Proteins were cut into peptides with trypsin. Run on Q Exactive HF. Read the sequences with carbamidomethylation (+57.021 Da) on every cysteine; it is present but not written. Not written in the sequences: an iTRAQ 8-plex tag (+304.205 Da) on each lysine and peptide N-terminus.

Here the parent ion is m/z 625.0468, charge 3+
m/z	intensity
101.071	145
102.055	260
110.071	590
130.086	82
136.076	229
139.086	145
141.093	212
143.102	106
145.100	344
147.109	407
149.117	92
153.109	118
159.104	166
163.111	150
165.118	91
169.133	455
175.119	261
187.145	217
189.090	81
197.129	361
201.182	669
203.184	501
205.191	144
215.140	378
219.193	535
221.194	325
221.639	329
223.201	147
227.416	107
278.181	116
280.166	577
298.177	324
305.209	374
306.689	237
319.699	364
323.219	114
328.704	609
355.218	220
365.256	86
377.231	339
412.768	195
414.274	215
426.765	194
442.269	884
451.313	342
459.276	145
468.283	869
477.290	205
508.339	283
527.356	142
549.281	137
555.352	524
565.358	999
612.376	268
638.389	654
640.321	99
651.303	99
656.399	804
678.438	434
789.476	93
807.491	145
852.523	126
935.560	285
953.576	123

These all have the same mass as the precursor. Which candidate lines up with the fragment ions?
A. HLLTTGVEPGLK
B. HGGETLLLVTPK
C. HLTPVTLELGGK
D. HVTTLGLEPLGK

Final answer: C, HLTPVTLELGGK.

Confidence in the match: 0.99
Marked peaks: 102.06 = immonium E, 110.07 = immonium H, 169.13 = internal PV-CO, 187.15 = internal LT-CO, 197.13 = internal PV, 215.14 = internal LT, 221.64 = b1++, 278.18 = b2++, 280.17 = internal TPV-H2O, 298.18 = internal TPV, 305.21 = whole tag, 319.70 = b3-H2O++, 328.70 = b3++, 377.23 = b4++, 414.27 = a1, 426.77 = b5++, 442.27 = b1, 451.31 = y1, 468.28 = b6-H2O++, 477.29 = b6++, 508.34 = y2, 527.36 = a2, 555.35 = b2, 565.36 = y3, 638.39 = b3-H2O, 656.40 = b3, 678.44 = y4, 789.48 = y5-H2O, 807.49 = y5, 852.52 = b5, 935.56 = b6-H2O, 953.58 = b6